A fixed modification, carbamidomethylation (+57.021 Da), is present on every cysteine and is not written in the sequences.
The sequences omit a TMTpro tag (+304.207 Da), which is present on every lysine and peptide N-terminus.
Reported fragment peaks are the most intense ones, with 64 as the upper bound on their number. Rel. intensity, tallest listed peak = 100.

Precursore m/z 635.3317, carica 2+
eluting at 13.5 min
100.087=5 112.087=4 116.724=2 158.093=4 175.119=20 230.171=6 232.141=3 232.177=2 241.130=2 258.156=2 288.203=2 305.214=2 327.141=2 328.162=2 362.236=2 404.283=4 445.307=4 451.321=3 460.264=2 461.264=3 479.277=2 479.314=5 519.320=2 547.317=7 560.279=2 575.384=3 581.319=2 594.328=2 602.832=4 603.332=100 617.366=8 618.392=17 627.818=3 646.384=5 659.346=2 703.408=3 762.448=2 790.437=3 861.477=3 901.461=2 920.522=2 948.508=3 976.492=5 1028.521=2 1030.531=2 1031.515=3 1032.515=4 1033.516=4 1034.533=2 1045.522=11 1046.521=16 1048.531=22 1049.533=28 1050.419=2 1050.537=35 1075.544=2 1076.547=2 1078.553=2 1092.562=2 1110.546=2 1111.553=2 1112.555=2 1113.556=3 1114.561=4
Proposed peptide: GGQVGSASM(+15.99)R (fairly confident)
PTMs: oxidation on M9
Error: +1.6 ppm
Backbone bonds with an ion: 8 of 9
Order not fixed by the main ion series: G2-Q3
Labelled peaks:
100.087=5(?) 112.087=4(imm R-NH3) 116.724=2(?) 158.093=4(y1-NH3) 175.119=20(y1) 230.171=6(?) 232.141=3(?) 232.177=2(?) 241.130=2(?) 258.156=2(y2-CH4SO) 288.203=2(?) 305.214=2(intact tag) 327.141=2(?) 328.162=2(?) 362.236=2(b1) 404.283=4(?) 445.307=4(?) 451.321=3(?) 460.264=2(?) 461.264=3(?) 479.277=2(?) 479.314=5(?) 519.320=2(a3) 547.317=7(b3) 560.279=2(y6-CH4SO) 575.384=3(?) 581.319=2(?) 594.328=2(?) 602.832=4(?) 603.332=100(precursor-CH4SO++) 617.366=8(?) 618.392=17(a4) 627.818=3(?) 646.384=5(b4) 659.346=2(y7-CH4SO) 703.408=3(b5) 762.448=2(a6) 790.437=3(b6) 861.477=3(b7) 901.461=2(?) 920.522=2(?) 948.508=3(b8) 976.492=5(?) 1028.521=2(?) 1030.531=2(?) 1031.515=3(?) 1032.515=4(?) 1033.516=4(?) 1034.533=2(?) 1045.522=11(?) 1046.521=16(?) 1048.531=22(?) 1049.533=28(?) 1050.419=2(?) 1050.537=35(?) 1075.544=2(?) 1076.547=2(?) 1078.553=2(?) 1092.562=2(?) 1110.546=2(?) 1111.553=2(?) 1112.555=2(?) 1113.556=3(?) 1114.561=4(?)

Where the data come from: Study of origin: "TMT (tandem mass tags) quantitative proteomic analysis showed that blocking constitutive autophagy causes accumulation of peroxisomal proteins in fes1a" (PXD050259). This sample is of Arabidopsis thaliana origin. Sample conditions: material: seedlings; medium: MS solid medium. Enzymatic digestion was performed using trypsin. Instrument: Q Exactive HF (fragmentation by HCD).